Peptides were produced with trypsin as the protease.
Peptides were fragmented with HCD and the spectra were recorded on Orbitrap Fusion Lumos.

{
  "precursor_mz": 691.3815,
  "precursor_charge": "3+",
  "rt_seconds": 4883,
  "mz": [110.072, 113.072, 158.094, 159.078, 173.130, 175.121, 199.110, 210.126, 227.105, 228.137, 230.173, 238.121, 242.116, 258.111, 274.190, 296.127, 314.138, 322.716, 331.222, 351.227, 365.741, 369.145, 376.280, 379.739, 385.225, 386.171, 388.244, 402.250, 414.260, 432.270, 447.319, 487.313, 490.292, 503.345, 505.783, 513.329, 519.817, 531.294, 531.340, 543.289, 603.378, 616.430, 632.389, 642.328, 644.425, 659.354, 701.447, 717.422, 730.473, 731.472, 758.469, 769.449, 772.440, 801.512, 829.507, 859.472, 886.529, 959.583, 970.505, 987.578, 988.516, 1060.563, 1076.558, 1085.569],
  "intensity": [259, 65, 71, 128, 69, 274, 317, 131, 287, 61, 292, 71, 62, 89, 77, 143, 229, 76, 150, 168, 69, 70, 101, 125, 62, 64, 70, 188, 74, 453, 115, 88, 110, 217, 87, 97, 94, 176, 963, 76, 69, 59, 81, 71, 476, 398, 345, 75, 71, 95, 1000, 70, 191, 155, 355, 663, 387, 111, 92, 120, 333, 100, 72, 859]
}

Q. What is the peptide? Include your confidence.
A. [+229.1629]-TTVLGGAGTPESIQEQVR
Conf.: 99%
Also possible: n/a

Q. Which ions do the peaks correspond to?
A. 158.094 (y1-NH3) | 159.078 (int GT) | 175.121 (y1) | 199.110 (int TP) | 227.105 (int PE) | 228.137 (int QV) | 230.173 (intact tag) | 258.111 (int QE) | 274.190 (y2) | 296.127 (int PES-H2O) | 314.138 (int PES) | 331.222 (b1) | 385.225 (y3-NH3) | 386.171 (int QEQ) | 402.250 (y3) | 414.260 (b2-H2O) | 432.270 (b2) | 503.345 (a3) | 513.329 (b3-H2O) | 531.294 (y4) | 531.340 (b3) | 543.289 (y9(2+)) | 616.430 (a4) | 642.328 (y5-NH3) | 644.425 (b4) | 659.354 (y5) | 701.447 (b5) | 730.473 (a6) | 758.469 (b6) | 772.440 (y6) | 801.512 (a7) | 829.507 (b7) | 859.472 (y7) | 886.529 (b8) | 959.583 (a9) | 970.505 (y8-H2O) | 987.578 (b9) | 988.516 (y8) | 1085.569 (y9)

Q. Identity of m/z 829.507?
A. m/z 829.507 is identified as b7, representing the first 7 residues (TTVLGGA), charge 1+.

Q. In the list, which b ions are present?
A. b1, b2, b3, b4, b5, b6, b7, b8 and b9.

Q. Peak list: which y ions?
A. y1, y2, y3, y4, y5, y6, y7, y8 and y9.